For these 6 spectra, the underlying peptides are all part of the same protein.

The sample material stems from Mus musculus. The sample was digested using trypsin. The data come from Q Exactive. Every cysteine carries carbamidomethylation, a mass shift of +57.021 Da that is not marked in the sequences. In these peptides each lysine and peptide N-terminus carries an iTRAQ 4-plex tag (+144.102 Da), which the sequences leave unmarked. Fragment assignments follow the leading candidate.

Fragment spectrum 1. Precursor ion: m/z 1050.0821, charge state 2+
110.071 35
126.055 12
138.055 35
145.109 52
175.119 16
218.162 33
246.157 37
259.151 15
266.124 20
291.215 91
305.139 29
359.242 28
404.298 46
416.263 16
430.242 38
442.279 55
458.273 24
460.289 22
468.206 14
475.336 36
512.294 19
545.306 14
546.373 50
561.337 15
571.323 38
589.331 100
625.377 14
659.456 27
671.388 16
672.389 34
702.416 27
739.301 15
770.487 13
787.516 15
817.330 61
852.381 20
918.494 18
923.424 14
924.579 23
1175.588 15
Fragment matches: 291.22 (y1 +K), 404.30 (y2 +L), 475.34 (y3 +A), 546.37 (y4 +A), 659.46 (y5 +I), 787.52 (y6 +Q), 924.58 (y7 +H), 246.16 (b1 +T), 359.24 (b2 +L), 460.29 (b3 +T), 589.33 (b4 +E), 702.42 (b5 +I), 918.49 (b7 +TD), 1175.59 (b9 +QE), 770.49 (y6-NH3), 442.28 (b3-H2O), 571.32 (b4-H2O), 218.16 (a1), 561.34 (a4), 266.12 (internal-HQ), 110.07 (immonium H), 145.11 (intact tag)
Assignment: TLTEITDQEHQIAALK
Certainty: 99%

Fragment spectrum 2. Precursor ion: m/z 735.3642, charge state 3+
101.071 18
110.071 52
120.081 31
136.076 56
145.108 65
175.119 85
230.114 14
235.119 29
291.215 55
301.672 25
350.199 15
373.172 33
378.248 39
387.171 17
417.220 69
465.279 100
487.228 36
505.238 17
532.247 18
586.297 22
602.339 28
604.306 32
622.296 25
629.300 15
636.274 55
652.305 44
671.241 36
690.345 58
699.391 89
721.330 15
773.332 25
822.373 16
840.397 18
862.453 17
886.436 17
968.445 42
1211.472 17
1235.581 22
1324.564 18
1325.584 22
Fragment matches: 291.22 (y1 +K), 378.25 (y2 +S), 465.28 (y3 +S), 602.34 (y4 +H), 301.67 (y4++), 699.39 (y5 +P), 350.20 (y5++), 862.45 (y6 +Y), 652.31 (b4), 968.45 (b7 +STQ), 721.33 (b5-H2O), 822.37 (b6-H2O), 230.11 (internal-TQ), 235.12 (internal-PH), 101.07 (immonium Q), 110.07 (immonium H), 120.08 (immonium F), 136.08 (immonium Y), 145.11 (intact tag)
Assignment: YTNESTQVQFYPHSSK
Certainty: 99%

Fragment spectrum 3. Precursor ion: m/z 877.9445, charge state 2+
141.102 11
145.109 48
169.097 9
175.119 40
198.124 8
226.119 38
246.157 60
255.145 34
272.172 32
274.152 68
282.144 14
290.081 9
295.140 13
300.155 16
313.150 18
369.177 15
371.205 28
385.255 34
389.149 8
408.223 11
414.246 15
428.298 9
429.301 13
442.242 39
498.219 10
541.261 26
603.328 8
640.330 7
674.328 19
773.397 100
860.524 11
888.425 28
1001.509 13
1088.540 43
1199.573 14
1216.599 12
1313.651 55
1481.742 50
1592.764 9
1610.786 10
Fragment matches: 175.12 (y1 +R), 272.17 (y2 +P), 385.26 (y3 +L), 674.33 (y5 +CE), 773.40 (y6 +V), 888.43 (y7 +D), 1001.51 (y8 +I), 1088.54 (y9 +S), 1216.60 (y10 +Q), 1313.65 (y11 +P), 1481.74 (y13 +PA), 274.15 (b1 +E), 371.21 (b2 +P), 442.24 (b3 +A), 255.15 (y2-NH3), 1199.57 (y10-NH3), 246.16 (a1), 414.25 (a3), 141.10 (internal-PA-CO), 169.10 (internal-PA), 198.12 (internal-PQ-CO), 226.12 (internal-PQ), 290.08 (internal-CE), 295.14 (internal-PQS-H2O), 313.15 (internal-PQS), 389.15 (internal-VCE), 541.26 (internal-PQSID), 640.33 (internal-PQSIDV), 145.11 (intact tag)
Assignment: EPAPQSIDVCELPR
Certainty: 99%

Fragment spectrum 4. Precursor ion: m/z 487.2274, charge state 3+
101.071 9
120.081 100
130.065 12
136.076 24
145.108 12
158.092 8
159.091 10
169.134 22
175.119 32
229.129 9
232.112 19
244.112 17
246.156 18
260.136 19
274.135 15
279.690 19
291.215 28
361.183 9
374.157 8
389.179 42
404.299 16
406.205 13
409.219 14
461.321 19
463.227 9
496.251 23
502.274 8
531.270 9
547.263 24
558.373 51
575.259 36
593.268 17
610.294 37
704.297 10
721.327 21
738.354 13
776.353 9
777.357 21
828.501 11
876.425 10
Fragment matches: 175.12 (y1 +R), 246.16 (y2 +A), 409.22 (y3 +Y), 496.25 (y4 +S), 610.29 (y5 +N), 738.35 (y6 +Q), 260.14 (b1 +D), 389.18 (b2 +E), 575.26 (b3 +W), 158.09 (y1-NH3), 229.13 (y2-NH3), 593.27 (y5-NH3), 721.33 (y6-NH3), 361.18 (a2), 547.26 (a3), 101.07 (immonium Q), 120.08 (immonium F), 136.08 (immonium Y), 159.09 (immonium W), 145.11 (intact tag)
Assignment: DEWFQNSYAR
Certainty: 99%

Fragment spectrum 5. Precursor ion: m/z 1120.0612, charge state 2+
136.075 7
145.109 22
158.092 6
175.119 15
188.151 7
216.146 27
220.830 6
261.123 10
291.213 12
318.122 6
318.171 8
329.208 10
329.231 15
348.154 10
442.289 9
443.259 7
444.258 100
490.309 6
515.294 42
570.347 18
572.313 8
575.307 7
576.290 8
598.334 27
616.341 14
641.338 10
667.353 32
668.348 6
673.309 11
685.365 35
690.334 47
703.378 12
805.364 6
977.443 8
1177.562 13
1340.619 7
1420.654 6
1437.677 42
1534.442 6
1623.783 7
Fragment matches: 175.12 (y1 +R), 576.29 (y4 +LQC), 690.33 (y5 +N), 805.36 (y6 +D), 977.44 (y8 +AT), 1177.56 (y10 +SI), 1340.62 (y11 +Y), 1437.68 (y12 +P), 1623.78 (y14 +SV), 216.15 (b1 +A), 329.23 (b2 +L), 444.26 (b3 +D), 515.29 (b4 +A), 616.34 (b5 +T), 703.38 (b6 +S), 158.09 (y1-NH3), 318.12 (y2-NH3), 673.31 (y5-NH3), 1420.65 (y12-NH3), 598.33 (b5-H2O), 685.37 (b6-H2O), 188.15 (a1), 261.12 (internal-PY), 348.15 (internal-PYS), 136.08 (immonium Y), 145.11 (intact tag)
Assignment: ALDATSVPYSIATDNLQCR
Certainty: 99%

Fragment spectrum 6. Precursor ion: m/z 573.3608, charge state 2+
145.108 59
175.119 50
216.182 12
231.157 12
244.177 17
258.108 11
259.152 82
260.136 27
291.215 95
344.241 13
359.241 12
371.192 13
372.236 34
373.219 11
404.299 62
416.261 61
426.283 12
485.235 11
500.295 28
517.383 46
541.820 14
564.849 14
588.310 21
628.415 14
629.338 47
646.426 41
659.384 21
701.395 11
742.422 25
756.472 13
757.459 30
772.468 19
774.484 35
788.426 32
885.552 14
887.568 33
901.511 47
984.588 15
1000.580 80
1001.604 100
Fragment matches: 291.22 (y1 +K), 404.30 (y2 +L), 517.38 (y3 +L), 646.43 (y4 +E), 774.48 (y5 +Q), 887.57 (y6 +I), 259.15 (b1 +N), 372.24 (b2 +I), 500.30 (b3 +Q), 629.34 (b4 +E), 742.42 (b5 +L), 628.42 (y4-H2O), 756.47 (y5-H2O), 757.46 (y5-NH3), 231.16 (a1), 344.24 (a2), 564.85 (precursor-NH3++), 258.11 (internal-QE), 371.19 (internal-IQE), 145.11 (intact tag)
Assignment: NIQELLK
Certainty: 99%

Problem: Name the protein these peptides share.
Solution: Tektin-4 (Tekt4, Q149S1).

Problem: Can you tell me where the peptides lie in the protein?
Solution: EPAPQSIDVCELPR (11-24), DEWFQNSYAR (54-63), ALDATSVPYSIATDNLQCR (141-159), NIQELLK (185-191), YTNESTQVQFYPHSSK (231-246), TLTEITDQEHQIAALK (325-340).

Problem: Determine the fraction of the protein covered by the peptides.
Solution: 82 out of 447 residues (18%).